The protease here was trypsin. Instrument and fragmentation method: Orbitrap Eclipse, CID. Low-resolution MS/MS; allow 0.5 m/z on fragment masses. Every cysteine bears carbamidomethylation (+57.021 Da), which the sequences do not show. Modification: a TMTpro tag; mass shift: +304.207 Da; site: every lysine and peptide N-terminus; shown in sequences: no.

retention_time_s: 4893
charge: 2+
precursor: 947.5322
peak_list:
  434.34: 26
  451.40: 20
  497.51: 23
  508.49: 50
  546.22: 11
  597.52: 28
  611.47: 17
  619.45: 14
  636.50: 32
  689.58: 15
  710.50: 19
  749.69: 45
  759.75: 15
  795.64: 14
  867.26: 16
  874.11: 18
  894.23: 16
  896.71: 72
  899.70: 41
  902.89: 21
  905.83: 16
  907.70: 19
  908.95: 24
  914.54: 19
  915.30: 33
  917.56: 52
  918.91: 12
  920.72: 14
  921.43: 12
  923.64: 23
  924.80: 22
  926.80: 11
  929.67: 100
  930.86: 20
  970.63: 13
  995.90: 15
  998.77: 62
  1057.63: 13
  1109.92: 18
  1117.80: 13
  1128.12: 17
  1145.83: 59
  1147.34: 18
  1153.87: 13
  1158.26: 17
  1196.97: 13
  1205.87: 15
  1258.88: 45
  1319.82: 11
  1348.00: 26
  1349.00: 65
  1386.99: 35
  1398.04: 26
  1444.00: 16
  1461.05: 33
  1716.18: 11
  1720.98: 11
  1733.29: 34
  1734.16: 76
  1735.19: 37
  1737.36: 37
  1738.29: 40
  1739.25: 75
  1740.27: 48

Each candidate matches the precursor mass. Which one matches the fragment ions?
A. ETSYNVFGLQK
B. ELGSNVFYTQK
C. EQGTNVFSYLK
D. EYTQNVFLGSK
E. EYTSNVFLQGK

(E)
Matched b and y ions stand at 12 for A, 5 for B, 5 for C, 6 for D and 17 for E.

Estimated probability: 99%
Explained peaks:
- b1, 434.34
- y1, 451.40
- y2, 508.49
- b2, 597.52
- y3, 636.50
- y4, 749.69
- y5, 896.71
- b5, 899.70
- y6, 995.90
- b6, 998.77
- y7, 1109.92
- a7, 1117.80
- b7, 1145.83
- y8, 1196.97
- b8, 1258.88
- b9, 1386.99
- b10 or y10-NH3, 1444.00
- y10, 1461.05